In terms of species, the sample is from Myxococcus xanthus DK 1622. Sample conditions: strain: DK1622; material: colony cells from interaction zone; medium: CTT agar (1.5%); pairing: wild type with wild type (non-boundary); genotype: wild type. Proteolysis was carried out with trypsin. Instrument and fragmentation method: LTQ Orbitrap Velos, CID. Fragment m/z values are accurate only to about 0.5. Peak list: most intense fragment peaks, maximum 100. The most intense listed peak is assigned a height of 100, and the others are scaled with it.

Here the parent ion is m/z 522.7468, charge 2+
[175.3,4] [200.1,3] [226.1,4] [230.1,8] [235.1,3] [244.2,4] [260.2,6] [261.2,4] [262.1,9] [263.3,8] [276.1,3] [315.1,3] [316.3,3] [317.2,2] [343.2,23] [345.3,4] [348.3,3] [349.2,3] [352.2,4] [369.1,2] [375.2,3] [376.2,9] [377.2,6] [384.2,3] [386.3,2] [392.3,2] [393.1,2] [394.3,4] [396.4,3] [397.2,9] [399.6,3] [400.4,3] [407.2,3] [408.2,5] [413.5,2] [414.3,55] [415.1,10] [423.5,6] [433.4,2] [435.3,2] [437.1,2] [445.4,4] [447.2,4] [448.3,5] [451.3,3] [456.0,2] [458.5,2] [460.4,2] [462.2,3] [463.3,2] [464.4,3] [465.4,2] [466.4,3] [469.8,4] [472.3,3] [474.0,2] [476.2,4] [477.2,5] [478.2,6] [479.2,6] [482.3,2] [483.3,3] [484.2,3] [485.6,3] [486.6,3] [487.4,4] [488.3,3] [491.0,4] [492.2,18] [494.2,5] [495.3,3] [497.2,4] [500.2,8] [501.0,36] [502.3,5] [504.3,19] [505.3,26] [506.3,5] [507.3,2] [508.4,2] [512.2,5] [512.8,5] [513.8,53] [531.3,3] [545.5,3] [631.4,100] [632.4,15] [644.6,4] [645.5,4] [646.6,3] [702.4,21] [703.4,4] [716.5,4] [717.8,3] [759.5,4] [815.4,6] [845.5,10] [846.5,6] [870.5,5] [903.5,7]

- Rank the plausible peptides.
  DNLAPAQC(+57.02)R
Estimated confidence: 98%

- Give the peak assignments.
    175.3 y1
  230.1 b2
  343.2 b3
  397.2 b4-17
  414.3 b4
  415.1 b4 isotope
  513.8 parent-18^2
  631.4 y5
  632.4 y5 isotope
  702.4 y6
  703.4 y6 isotope
  815.4 y7
  870.5 b8